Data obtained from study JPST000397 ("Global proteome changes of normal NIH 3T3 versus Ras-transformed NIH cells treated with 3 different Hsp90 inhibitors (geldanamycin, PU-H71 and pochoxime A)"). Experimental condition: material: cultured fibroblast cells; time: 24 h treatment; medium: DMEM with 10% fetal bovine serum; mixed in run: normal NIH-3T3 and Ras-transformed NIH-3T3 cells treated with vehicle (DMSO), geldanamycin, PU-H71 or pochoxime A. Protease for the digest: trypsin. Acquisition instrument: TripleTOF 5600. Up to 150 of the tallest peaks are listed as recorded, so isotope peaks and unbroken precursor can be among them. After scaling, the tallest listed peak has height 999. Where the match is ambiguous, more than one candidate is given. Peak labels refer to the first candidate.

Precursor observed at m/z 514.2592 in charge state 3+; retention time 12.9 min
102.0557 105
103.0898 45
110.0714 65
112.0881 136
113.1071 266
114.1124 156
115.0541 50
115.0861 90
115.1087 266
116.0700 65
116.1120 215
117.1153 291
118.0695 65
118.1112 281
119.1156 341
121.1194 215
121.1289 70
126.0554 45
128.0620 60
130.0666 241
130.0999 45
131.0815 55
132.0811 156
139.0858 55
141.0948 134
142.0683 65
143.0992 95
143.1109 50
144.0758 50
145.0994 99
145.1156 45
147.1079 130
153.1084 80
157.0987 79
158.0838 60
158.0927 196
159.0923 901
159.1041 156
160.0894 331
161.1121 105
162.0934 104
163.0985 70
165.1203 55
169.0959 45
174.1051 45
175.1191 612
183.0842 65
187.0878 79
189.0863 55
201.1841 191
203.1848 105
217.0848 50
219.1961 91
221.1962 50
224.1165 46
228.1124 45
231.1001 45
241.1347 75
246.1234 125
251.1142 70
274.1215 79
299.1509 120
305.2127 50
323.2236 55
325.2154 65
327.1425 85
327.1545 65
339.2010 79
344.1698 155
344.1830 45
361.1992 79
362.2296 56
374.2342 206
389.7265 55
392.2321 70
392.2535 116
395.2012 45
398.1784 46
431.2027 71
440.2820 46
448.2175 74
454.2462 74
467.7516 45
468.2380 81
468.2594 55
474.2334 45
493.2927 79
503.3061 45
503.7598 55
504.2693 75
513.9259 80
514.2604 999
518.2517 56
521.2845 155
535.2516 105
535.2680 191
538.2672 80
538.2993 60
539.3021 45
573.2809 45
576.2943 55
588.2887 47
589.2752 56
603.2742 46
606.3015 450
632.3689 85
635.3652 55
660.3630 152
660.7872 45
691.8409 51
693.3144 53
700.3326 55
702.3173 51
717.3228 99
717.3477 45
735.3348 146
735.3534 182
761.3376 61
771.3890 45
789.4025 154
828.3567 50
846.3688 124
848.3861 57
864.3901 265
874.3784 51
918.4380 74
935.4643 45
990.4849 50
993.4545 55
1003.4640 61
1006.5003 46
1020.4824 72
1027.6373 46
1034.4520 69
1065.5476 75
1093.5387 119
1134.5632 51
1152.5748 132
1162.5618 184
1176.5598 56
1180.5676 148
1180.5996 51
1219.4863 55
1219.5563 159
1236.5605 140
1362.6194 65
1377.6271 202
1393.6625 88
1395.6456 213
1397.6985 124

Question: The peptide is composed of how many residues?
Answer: 10 residues long.

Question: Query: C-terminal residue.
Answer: R, that is, arginine.

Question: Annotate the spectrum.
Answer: imm E (102.0557); imm R-NH3 (112.0881); reporter (113.1071); reporter (114.1124); reporter (115.1087); reporter (116.1120); reporter (117.1153); reporter (118.1112); reporter (119.1156); reporter (121.1194); y1-NH3 (158.0927); imm W (159.0923); y1 (175.1191); intact tag (305.2127); b3++ (339.2010); y2-NH3 (344.1698); y2 (361.1992); b4-NH3++ (395.2012); y3-NH3 (431.2027); b5++ (468.2380); a2 (493.2927); b6++ (503.7598); parent+++ (514.2604); b2 (521.2845); y4 (535.2680); b7-H2O++ (538.2672); y5-H2O (588.2887); y5-NH3 (589.2752); y5 (606.3015); b3-NH3 (660.3630); y6-H2O (717.3228); y6 (735.3348); b4-NH3 (789.4025); y7-H2O (846.3688); y7 (864.3901); b5-NH3 (918.4380); b5 (935.4643); y8-NH3 (1003.4640); b6 (1006.5003); y8 (1020.4824); a7 (1065.5476); b7 (1093.5387); a8 (1152.5748); b8-H2O (1162.5618); b8 (1180.5676)

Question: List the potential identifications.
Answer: [iTRAQ8plex]-SEREEASSWR (confidence 0.99)

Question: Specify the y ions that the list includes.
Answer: y1, y2, y4, y5, y6, y7 and y8.

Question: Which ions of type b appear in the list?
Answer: b2, b3, b5, b6, b7 and b8.